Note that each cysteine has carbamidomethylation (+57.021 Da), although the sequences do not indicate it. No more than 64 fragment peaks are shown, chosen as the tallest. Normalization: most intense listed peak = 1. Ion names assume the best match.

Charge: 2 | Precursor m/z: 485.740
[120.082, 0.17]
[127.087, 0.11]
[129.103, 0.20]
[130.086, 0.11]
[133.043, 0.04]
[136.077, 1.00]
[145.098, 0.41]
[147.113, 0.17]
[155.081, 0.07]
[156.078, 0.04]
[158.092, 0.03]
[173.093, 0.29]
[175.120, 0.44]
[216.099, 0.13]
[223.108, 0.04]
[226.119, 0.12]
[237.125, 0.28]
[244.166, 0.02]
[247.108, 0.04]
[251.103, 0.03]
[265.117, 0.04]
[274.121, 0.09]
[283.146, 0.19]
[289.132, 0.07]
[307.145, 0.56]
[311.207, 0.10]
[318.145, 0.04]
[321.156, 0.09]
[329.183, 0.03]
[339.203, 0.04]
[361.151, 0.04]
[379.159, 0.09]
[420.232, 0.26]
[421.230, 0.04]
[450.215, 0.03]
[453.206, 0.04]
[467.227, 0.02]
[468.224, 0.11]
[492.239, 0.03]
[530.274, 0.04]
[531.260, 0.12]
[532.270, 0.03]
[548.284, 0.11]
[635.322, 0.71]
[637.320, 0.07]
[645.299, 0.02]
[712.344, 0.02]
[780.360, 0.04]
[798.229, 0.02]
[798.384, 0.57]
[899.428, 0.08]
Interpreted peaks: y1 147.113 | y2 307.145 | y3 420.232 | y4 548.284 | y5 635.322 | y6 798.384 | y7 899.428 | y7^2 450.215 | b2 173.093 | y1-H2O 129.103 | y1-NH3 130.086 | y2-H2O 289.132 | y4-H2O 530.274 | y4-NH3 531.260 | y6-H2O 780.360 | b2-H2O 155.081 | b3-H2O 318.145 | a2 145.098 | int SQ 216.099 | int YS-CO 223.108 | int TY-CO 237.125 | int TY-H2O 247.108 | int YS 251.103 | int TY 265.117 | int LC 274.121 | int SQL 329.183 | immonium C(cam) 133.043 | immonium Y 136.077
Rank 1: ATYSQLCK
How sure: 0.99
Mods: only the fixed ones; Chemical formula: C41H67N11O14S; Source protein: Serine/threonine-protein phosphatase 2A 65 kDa regulatory subunit A alpha isoform (PP2AA1, Q38845); Species: Arabidopsis thaliana; Residues whose order the peaks leave open: none

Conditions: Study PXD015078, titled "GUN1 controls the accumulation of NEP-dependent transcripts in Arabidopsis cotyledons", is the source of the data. Taxonomy: Arabidopsis thaliana. Experimental condition: strain: Col-0; genotype: wild type; material: seedlings (cotyledons); treatment: lincomycin; time: 6 days after sowing; extract: soluble protein fraction. Protein digestion was performed with trypsin. The data come from Q Exactive.